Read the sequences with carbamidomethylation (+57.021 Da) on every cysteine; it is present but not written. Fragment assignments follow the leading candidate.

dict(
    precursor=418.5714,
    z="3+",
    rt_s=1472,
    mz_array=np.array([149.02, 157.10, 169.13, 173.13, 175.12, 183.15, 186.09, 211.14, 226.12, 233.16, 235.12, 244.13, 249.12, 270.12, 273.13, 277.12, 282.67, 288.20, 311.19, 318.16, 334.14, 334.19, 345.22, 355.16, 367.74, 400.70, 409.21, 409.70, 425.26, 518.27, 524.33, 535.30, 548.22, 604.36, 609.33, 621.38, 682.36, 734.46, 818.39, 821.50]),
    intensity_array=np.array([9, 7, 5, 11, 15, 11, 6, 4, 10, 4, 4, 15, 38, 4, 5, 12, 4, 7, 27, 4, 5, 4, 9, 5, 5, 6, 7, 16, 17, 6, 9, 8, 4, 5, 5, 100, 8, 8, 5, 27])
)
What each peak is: {"internal-GV": 157.10, "y1": 175.12, "internal-LP-CO": 183.15, "internal-LP": 211.14, "internal-GVS-H2O": 226.12, "internal-GVS": 244.13, "a2": 249.12, "b2": 277.12, "y2": 288.20, "y5++": 311.19, "b3": 334.14, "internal-PVH": 334.19, "y6++": 367.74, "y3": 425.26, "y4": 524.33, "y5-NH3": 604.36, "y5": 621.38, "y6": 734.46, "y7": 821.50}
Shortlist:
1. FQ(deam)GVSLPVHLR	99%
Mods: deamidation on Q2
Elemental formula: C58H92N16O15
Calculated monoisotopic mass: 1252.6928 Da
Organism: Homo sapiens
Measured neutral mass: 1252.692 Da
Residues whose order the peaks leave open: F1-Q2

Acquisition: Organism(s): Homo sapiens. Recorded for this sample: run type: fraction series; strain: Jurkat; material: cell lysate; extract: ubiquitinated peptides (COFRADIC enrichment); method: Q Exactive. The sample was digested using trypsin. Acquired with HCD fragmentation.